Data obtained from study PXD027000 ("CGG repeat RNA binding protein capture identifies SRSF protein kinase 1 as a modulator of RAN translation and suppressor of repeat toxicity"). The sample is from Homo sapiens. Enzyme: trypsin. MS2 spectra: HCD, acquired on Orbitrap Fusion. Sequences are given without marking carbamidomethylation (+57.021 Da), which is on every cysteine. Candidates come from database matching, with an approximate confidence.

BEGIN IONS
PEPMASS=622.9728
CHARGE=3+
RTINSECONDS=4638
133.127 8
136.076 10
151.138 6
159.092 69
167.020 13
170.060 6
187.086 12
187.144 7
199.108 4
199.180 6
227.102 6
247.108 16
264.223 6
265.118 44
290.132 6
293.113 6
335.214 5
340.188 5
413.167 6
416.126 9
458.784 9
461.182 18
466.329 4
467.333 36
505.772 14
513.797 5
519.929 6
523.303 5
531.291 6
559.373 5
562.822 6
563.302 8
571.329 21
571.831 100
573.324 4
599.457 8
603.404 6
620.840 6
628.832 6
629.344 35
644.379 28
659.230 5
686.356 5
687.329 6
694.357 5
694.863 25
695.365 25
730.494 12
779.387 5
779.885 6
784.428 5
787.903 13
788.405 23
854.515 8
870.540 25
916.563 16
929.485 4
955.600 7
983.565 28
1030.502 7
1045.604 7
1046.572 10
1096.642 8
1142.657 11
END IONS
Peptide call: EYWMDPEGEMK[Label:2H(4)]PGR[Label:13C(6)]K[Label:2H(4)]
Estimated confidence: 0.99
Modified residues: a SILAC label on K11, a heavy SILAC label on R14 and a SILAC label on K15; Calculated monoisotopic mass: 1865.8987 Da; Intensity explained: 61%; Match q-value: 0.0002; Protein match: Activated RNA polymerase II transcriptional coactivator p15 (SUB1, P53999); Species: Homo sapiens; Measured neutral mass: 1865.897 Da
What each peak is: 133.127 = y1-H2O; 136.076 = imm. Y; 151.138 = y1; 159.092 = imm. W; 199.108 = internal PE-CO; 227.102 = internal PE; 265.118 = a2; 293.113 = b2; 413.167 = internal PEGE; 458.784 = y8^2; 461.182 = b3-H2O; 467.333 = y4; 523.303 = y9^2; 562.822 = y10-H2O^2; 571.831 = y10^2; 599.457 = y5; 629.344 = y11^2; 686.356 = y12-NH3^2; 694.863 = y12^2; 695.365 = y12^2 isotope; 730.494 = y6; 779.387 = y13-NH3^2; 779.885 = y13-NH3^2 isotope; 787.903 = y13^2; 788.405 = y13^2 isotope; 916.563 = y8; 1045.604 = y9; 1142.657 = y10